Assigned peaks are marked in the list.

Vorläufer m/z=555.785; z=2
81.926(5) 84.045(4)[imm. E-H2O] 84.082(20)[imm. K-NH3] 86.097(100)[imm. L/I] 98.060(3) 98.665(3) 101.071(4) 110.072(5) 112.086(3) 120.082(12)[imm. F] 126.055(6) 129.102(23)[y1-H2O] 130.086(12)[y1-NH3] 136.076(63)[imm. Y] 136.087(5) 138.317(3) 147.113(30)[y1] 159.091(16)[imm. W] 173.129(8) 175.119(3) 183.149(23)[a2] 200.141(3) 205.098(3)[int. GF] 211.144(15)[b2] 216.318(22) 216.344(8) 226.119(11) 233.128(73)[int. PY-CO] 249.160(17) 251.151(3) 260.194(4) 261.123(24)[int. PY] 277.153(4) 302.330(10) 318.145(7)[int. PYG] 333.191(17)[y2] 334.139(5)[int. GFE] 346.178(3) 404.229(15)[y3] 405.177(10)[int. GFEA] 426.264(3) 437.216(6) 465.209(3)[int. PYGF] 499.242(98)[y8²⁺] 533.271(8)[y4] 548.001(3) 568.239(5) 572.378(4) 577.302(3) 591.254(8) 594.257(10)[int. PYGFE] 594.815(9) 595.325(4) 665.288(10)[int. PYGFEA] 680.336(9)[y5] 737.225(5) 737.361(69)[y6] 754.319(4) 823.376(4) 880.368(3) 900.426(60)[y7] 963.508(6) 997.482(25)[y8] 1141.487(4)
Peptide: IPYGFEAWK
Reliability: 0.99
Lower-ranked matches: -
Modified residues: none | Molecular formula: C56H75N11O13 | Theoretical neutral mass: 1109.5546 Da | Bond coverage: 8 of 8 | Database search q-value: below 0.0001

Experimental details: The sample under study is from Giardia duodenalis assemblage B. Trophozoite pellets lysed in 8 M urea, reduced, alkylated, acetone precipitated, trypsin digested; 500 ng injected in triplicate on EASY-nLC 1000 C18 60 min gradient, Q Exactive HF, top-15 data-dependent acquisition. The sample: strain: WBC6; material: trophozoites; genotype: wild type (untransfected); medium: modified TYI-S-33. Proteins were subjected to digestion with trypsin. Mass spectrometer Q Exactive HF, fragmentation HCD.